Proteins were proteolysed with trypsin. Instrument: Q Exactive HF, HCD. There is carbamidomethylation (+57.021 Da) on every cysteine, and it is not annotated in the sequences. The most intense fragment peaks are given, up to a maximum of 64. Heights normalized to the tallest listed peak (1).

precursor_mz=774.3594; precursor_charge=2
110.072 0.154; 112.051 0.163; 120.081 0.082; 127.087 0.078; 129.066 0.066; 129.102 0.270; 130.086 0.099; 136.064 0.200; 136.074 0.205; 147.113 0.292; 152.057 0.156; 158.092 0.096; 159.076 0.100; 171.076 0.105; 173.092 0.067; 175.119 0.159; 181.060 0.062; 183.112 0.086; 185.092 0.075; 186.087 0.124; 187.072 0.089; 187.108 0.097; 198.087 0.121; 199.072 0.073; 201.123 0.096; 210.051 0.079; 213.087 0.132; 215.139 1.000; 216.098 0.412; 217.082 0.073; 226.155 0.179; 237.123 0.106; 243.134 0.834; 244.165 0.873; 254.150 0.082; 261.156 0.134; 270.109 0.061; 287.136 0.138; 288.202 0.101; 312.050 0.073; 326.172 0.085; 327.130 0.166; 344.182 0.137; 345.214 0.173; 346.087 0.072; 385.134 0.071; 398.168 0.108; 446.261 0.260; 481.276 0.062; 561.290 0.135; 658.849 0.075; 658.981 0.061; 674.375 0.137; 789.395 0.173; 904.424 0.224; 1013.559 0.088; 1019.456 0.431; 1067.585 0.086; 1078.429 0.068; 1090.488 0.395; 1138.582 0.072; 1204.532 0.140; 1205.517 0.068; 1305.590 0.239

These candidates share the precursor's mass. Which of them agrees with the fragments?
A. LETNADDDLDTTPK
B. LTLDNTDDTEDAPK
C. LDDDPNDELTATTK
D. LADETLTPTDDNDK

Pick A, LETNADDDLDTTPK. Count the b and y ions that match: 14 for A, 3 for B, 1 for C and 1 for D.

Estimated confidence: 99%
Peak annotations:
ion	m/z
y1	147.113
y2	244.165
y3	345.214
y4	446.261
y5	561.290
y6	674.375
y7	789.395
y8	904.424
y9	1019.456
y10	1090.488
y11	1204.532
y12	1305.590
b2	243.134
b3	344.182
y1-H2O	129.102
y1-NH3	130.086
y2-H2O	226.155
b3-H2O	326.172
a2	215.139
internal NA-CO	158.092
internal AD-CO	159.076
internal NA	186.087
internal AD	187.072
internal TN-H2O	198.087
internal DT-H2O	199.072
internal TN	216.098
internal DT	217.082
internal TNA	287.136
internal DDD	346.087